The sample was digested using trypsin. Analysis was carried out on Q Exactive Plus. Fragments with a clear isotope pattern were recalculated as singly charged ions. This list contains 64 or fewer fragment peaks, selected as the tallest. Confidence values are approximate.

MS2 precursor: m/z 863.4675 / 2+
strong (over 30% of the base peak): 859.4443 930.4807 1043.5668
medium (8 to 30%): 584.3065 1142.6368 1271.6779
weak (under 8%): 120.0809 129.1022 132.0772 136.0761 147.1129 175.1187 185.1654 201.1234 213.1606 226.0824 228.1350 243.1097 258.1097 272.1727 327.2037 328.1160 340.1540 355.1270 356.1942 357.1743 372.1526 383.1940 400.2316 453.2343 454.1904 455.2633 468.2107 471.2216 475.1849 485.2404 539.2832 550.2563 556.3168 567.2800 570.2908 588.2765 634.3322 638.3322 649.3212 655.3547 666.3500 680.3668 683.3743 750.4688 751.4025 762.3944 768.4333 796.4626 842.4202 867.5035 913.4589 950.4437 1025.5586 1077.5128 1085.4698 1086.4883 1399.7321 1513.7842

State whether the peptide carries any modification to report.
No, nothing to report.

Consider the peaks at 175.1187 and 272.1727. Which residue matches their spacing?
The residue mass of proline (P) is 97.0528, which matches the gap of 97.0540.

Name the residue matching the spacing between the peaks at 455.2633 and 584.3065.
The separation is 129.0432, consistent with glutamate (E) at residue mass 129.0426.

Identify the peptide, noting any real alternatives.
VLNQEVLAPGASFQPR
Assignment confidence: 99%
Close rivals: none found

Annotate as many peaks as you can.
859.4443 = y8, 1043.5668 = y10, 930.4807 = y9, 1142.6368 = y11, 1271.6779 = y12, 584.3065 = b5, 243.1097 = int(NQ), 372.1526 = int(NQE), 471.2216 = int(NQEV), 567.2800 = b5-NH3, 634.3322 = y5, 683.3743 = b6, 842.4202 = y8-NH3, 272.1727 = y2, 185.1654 = a2, 213.1606 = b2, 485.2404 = int(LNQE), 258.1097 = int(QE), 1399.7321 = y13, 588.2765 = int(PGASFQ), 762.3944 = y7, 327.2037 = b3, 666.3500 = b6-NH3, 175.1187 = y1, 455.2633 = b4, 120.0809 = immonium F, 356.1942 = int(LNQ), 1513.7842 = y14, 867.5035 = b8, 1025.5586 = y10-H2O, 228.1350 = int(LN), 796.4626 = b7, 913.4589 = y9-NH3, 400.2316 = y3

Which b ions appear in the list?
b2, b3, b4, b5, b6, b7 and b8.

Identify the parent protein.
Pirin family protein (WP5S18C02_43110, A0A6S5KDK5), residues 42 to 57 (other genes whose proteins hold it: 8).

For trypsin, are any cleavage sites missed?
It has none.

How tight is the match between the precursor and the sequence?
Calculated m/z 863.4678 implies an error of -0.3 ppm.